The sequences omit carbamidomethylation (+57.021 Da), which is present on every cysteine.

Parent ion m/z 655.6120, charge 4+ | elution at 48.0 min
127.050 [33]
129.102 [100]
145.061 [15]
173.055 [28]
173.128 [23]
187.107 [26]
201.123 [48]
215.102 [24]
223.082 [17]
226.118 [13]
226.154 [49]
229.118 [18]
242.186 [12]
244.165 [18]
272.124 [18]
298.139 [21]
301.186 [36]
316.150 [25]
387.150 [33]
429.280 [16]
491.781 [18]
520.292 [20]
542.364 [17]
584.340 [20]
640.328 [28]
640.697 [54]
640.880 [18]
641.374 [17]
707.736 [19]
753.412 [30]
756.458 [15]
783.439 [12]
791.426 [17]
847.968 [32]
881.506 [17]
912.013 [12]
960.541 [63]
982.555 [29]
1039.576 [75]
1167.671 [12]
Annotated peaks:
y2	244.165
y3	301.186
y4	429.280
y5	542.364
y7	756.458
y9	982.555
y9^2+	491.781
y10	1039.576
y10^2+	520.292
y11	1167.671
y11^2+	584.340
y12^2+	640.880
y15^2+	791.426
y16^2+	847.968
y17^2+	912.013
y18^2+	960.541
y18^3+	640.697
y22^3+	783.439
b2	173.055
b3	272.124
b4	387.150
y1-H2O	129.102
y2-H2O	226.154
a2	145.061
IS-CO internal	173.128
DV-CO internal	187.107
IS internal	201.123
DV internal	215.102
DI internal	229.118
KL internal	242.186
DIS-H2O internal	298.139
DIS internal	316.150
PKLEGD internal	640.328
Putative IDs:
1) GDVDISLPKLEGDLKGPEVDIKGPK	99%
PTMs: none
Molecular formula: C116H195N29O39
Theoretical neutral mass: 2618.4167 Da
Precursor mass error: +0.8 ppm
Explained intensity: 87%
Bond coverage: 16 of 24
Protein match: Neuroblast differentiation-associated protein AHNAK (AHNAK, Q09666)
Measured neutral mass: 2618.419 Da

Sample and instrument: The biological material was derived from Homo sapiens. Recorded for this sample: clinical group: histologically normal; time: fetal; material: heart; extract: basic reversed-phase peptide fractionation; method: basic reversed-phase fractionation, LTQ Orbitrap Elite; fraction: 04. Digestion protease: trypsin. The data were collected using HCD fragmentation.